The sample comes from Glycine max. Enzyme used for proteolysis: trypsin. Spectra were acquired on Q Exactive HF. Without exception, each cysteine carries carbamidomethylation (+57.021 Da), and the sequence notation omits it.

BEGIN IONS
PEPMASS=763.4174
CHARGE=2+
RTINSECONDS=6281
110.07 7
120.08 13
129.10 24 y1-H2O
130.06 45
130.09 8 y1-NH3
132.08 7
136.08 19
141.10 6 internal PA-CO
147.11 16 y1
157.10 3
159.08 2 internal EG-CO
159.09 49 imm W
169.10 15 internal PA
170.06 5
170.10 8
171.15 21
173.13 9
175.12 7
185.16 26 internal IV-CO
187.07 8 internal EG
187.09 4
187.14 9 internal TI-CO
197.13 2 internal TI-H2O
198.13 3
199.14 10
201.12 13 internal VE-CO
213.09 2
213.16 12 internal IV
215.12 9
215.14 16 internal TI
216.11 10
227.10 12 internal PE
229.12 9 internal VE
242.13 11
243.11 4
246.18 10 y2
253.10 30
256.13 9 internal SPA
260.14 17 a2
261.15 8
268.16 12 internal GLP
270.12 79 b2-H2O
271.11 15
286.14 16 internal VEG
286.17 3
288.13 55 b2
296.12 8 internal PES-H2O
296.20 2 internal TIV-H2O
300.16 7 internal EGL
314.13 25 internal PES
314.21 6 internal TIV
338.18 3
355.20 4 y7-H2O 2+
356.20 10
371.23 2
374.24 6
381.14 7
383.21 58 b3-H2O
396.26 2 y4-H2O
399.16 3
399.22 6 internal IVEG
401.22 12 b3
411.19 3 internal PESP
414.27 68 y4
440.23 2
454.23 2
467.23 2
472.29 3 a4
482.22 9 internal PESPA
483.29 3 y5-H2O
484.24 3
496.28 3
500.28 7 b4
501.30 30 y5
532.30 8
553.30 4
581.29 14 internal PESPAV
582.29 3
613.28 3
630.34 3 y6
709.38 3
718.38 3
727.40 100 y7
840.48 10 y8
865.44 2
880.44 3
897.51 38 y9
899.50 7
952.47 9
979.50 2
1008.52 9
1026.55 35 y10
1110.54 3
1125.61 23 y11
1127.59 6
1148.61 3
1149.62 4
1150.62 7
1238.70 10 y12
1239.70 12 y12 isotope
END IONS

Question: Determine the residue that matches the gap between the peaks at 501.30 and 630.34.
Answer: For a gap of 129.04, the match is glutamate (E), with residue mass 129.04.

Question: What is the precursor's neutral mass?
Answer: The expression (m/z − 1.00728) × 2 evaluates to 1524.820 Da.

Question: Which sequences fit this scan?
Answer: WTIVEGLPESPAVK
P(correct): 0.99